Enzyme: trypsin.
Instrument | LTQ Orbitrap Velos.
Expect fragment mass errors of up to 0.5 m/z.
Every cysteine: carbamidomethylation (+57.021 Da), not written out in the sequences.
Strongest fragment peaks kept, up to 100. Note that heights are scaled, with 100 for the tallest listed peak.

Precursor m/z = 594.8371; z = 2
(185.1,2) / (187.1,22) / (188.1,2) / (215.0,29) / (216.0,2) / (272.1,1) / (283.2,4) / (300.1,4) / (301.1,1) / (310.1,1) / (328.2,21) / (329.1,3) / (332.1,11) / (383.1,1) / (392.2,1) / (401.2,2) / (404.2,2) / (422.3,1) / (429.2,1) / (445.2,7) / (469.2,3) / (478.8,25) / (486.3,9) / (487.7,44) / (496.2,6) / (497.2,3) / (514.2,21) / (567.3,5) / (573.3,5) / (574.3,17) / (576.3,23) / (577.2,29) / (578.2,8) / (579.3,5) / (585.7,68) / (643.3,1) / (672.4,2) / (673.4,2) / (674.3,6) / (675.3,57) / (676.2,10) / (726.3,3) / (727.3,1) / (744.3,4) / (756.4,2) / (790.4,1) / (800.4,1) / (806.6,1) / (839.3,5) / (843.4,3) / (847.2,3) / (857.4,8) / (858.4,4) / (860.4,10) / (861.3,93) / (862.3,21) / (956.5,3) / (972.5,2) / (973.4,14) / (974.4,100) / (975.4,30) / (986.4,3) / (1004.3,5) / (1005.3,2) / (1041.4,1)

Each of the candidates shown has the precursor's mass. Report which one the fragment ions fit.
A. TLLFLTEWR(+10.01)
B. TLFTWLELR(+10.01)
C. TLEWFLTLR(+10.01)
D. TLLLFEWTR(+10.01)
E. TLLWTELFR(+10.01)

Candidate E: TLLWTELFR(+10.01).

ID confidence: 0.99
Explained peaks:
* 185.1 = y1+
* 187.1 = a2+
* 215.0 = b2+
* 300.1 = a3+
* 328.2 = b3+
* 332.1 = y2+
* 445.2 = y3+
* 478.8 = y7-H2O++
* 486.3 = a4+
* 487.7 = y7++
* 496.2 = b4-H2O+
* 514.2 = b4+
* 574.3 = y4+
* 585.7 = parent-H2O++
* 675.3 = y5+
* 676.2 = y5+ isotope
* 726.3 = b6-H2O+
* 727.3 = b6-H2O+ isotope
* 744.3 = b6+
* 839.3 = b7-H2O+
* 843.4 = y6-H2O+
* 857.4 = b7+
* 858.4 = b7+ isotope
* 861.3 = y6+
* 862.3 = y6+ isotope
* 956.5 = y7-H2O+
* 974.4 = y7+
* 975.4 = y7+ isotope
* 986.4 = b8-H2O+
* 1004.3 = b8+
* 1005.3 = b8+ isotope